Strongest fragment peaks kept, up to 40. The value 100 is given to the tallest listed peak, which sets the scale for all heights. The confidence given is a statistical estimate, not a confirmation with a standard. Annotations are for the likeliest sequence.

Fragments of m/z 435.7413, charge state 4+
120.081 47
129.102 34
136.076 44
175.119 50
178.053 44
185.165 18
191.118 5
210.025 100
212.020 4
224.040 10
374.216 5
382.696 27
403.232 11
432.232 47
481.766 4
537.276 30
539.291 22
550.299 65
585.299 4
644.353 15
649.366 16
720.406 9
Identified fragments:
136.076: immonium Y
175.119: y1
374.216: y3
382.696: b6²⁺
432.232: b7²⁺
481.766: b8²⁺
537.276: y4
649.366: y11-H2O²⁺
Shortlist:
1. MRHPLEVVLQYAQR (confidence 90%)
PTMs: none
Monoisotopic mass: 1738.9301 Da
Error: +3.4 ppm
Matched intensity: 37%

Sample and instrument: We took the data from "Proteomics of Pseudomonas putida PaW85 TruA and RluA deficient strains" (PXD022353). In terms of species, the sample is from Pseudomonas putida KT2440. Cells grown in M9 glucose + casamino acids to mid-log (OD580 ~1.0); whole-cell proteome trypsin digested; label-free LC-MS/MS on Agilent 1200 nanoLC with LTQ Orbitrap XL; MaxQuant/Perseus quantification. The sample: strain: PaW85 (KT2440 isogenic); material: whole cells; genotype: rluA deletion; medium: M9 glucose + casamino acids; time: mid-log phase. Digested with trypsin. Source instrument: LTQ Orbitrap XL.